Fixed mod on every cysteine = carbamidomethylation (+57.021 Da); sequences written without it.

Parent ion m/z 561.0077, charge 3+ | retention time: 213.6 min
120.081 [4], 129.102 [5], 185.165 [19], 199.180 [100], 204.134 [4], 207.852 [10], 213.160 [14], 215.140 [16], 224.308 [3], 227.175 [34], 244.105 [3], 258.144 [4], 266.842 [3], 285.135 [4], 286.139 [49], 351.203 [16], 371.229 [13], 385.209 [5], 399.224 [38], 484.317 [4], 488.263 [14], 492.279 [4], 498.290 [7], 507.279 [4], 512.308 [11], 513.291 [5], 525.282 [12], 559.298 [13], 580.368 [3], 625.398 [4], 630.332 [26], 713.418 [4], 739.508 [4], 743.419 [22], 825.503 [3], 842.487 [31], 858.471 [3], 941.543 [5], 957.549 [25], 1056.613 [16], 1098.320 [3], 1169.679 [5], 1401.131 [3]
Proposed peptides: none found

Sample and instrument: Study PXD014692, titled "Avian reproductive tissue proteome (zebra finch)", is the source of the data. The sample comes from Taeniopygia guttata. Gonads dounced in RIPA buffer, 150 µg protein run on NuPAGE gel, 4 molecular-weight fractions per sample, in-gel trypsin digestion, StageTip desalting; EASY-nLC 1200 C18 215-min gradient, Q Exactive HF Top20 DDA, MaxQuant LFQ. Conditions of this sample: run type: fraction series; extract: RIPA buffer protein extract, SDS-PAGE in-gel tryptic digest. Enzyme used for proteolysis: trypsin. How were the ions fragmented? By HCD.